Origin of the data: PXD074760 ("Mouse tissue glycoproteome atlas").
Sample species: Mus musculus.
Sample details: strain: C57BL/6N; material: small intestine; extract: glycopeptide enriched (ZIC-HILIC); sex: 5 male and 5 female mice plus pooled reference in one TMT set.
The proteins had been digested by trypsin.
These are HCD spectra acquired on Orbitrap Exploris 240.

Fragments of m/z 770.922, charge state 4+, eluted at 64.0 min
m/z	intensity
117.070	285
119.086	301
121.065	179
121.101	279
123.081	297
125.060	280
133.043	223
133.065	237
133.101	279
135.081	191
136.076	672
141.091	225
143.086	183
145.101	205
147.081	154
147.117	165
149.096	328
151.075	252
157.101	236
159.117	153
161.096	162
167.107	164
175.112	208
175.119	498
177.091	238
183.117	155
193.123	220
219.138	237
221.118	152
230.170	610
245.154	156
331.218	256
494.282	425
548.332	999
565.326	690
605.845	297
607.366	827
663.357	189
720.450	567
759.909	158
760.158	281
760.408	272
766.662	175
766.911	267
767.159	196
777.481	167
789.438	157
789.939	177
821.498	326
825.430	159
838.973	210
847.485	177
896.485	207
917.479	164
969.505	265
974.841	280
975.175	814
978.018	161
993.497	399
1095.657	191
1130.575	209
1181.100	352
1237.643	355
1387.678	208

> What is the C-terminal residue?
Arginine, R.

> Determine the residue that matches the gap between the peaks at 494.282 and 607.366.
Taking the difference yields 113.084, in agreement with leucine or isoleucine (L/I), residue mass 113.084.

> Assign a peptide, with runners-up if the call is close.
1. [+229.1629]-TYIITC[+57.0215]QYDVLRDDGLMYVK[+229.1629]R | 99%

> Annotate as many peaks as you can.
imm. C(cam) (133.04) | imm. Y (136.08) | y1 (175.12) | intact tag (230.17) | b1 (331.22) | b2 (494.28) | y7++ (548.33) | y12+++ (565.33) | y8++ (605.85) | b3 (607.37) | y9++ (663.36) | b4 (720.45) | precursor-NH3++++ (766.66) | precursor-NH3++++ 13C (766.91) | precursor-NH3++++ 13C2 (767.16) | y4-NH3 (777.48) | y11-NH3++ (789.44) | y11-NH3++ 13C (789.94) | b5 (821.50) | y18+++ (825.43) | y12-NH3++ (838.97) | y12++ (847.49) | y13-NH3++ (896.49) | y20+++ (917.48) | b20+++ (969.51) | y14-NH3++ (978.02) | b14++ (993.50) | y7 (1095.66) | y16++ (1130.58) | y17++ (1181.10) | y18++ (1237.64) | b9 (1387.68)

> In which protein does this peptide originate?
Arylacetamide deacetylase (Aadac, Q99PG0), residues 334 to 354.

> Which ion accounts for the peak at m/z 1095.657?
The ion y7 accounts for m/z 1095.657: the last 7 residues (GLMYVKR), charge 1+.